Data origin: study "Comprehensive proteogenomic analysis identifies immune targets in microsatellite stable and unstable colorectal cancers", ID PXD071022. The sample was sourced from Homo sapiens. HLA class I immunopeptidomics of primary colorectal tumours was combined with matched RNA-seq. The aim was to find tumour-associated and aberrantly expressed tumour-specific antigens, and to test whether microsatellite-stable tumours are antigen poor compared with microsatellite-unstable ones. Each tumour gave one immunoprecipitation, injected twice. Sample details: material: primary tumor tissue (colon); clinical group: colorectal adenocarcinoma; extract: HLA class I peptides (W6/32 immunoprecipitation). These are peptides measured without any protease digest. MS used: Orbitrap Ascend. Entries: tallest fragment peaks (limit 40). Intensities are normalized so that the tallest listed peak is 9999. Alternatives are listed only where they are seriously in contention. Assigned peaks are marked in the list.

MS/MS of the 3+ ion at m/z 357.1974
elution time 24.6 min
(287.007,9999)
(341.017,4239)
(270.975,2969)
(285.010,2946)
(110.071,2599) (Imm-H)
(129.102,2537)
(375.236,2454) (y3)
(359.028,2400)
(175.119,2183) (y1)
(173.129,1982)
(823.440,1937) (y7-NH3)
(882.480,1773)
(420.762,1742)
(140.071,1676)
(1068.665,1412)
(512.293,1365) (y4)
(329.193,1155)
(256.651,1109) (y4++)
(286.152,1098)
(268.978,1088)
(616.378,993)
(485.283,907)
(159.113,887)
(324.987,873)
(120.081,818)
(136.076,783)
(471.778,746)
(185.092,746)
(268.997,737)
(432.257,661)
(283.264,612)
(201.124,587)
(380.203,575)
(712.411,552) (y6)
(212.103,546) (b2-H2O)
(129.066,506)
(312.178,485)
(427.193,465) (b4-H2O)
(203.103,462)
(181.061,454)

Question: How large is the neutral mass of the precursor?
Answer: 1068.570 Da, calculated as (m/z − 1.00728) × 3.

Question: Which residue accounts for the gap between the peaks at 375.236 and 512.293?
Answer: They sit 137.057 apart, and that matches histidine (H) (residue mass 137.059).

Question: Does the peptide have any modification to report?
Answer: No reportable modification.

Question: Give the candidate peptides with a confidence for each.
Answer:
- QTQSLHSLR 0.99

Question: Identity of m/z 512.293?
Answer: The identity of the m/z 512.293 peak is y4: the last 4 residues (HSLR), charge 1+.

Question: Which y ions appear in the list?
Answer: y1, y3, y4 and y6.